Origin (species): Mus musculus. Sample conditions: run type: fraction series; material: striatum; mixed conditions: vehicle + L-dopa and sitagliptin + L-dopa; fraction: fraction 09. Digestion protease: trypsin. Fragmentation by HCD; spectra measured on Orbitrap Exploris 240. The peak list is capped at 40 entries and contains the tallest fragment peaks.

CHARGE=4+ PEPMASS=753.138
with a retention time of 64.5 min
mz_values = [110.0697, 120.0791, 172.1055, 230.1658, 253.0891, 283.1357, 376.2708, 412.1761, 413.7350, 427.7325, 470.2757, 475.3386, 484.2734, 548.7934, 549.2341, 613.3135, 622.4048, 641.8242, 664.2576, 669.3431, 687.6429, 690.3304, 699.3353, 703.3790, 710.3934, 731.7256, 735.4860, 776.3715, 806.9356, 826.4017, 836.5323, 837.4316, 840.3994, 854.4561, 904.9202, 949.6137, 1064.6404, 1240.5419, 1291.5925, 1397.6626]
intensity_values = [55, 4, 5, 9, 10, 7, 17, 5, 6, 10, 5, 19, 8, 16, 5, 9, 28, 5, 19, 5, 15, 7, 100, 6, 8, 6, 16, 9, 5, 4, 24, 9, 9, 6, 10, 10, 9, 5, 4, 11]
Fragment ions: 376.2708 = y1 +K(tmt); 475.3386 = y2 +V; 622.4048 = y3 +F; 735.4860 = y4 +L; 836.5323 = y5 +T; 949.6137 = y6 +I; 1064.6404 = y7 +D; 806.9356 = y12^2; 854.4561 = b6; 427.7325 = b6^2; 484.2734 = b7^2 +L; 548.7934 = b8^2 +E; 613.3135 = b9^2 +E; 641.8242 = b10^2 +G; 1397.6626 = b11 +D; 699.3353 = b11^2; 776.3715 = b13^2 +PG; 840.3994 = b14^2 +Q; 904.9202 = b15^2 +E; 687.6429 = b17^3 +HD; 669.3431 = b4-17; 837.4316 = b6-17; 690.3304 = b11-18^2; 253.0891 = internal-HD; 283.1357 = internal-PGQ; 412.1761 = internal-PGQE; 549.2341 = internal-PGQEH; 664.2576 = internal-PGQEHD; 110.0697 = immonium H; 120.0791 = immonium F; 230.1658 = intact tag
Match: (tmt)-RENGPALEEGDPGQEHDITLFVK(tmt) (near certain, 99%)
Modified residues: a TMT 6/10/11-plex tag on the N-terminus and a TMT 6/10/11-plex tag on K23 | Intensity explained: 90% | Bonds covered: 16 of 22 | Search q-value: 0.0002 | From protein: Chloride intracellular channel protein 6 (Clic6, Q8BHB9) | Position in protein: 346-368 | Residues whose order the peaks leave open: R1-A6, P12-G13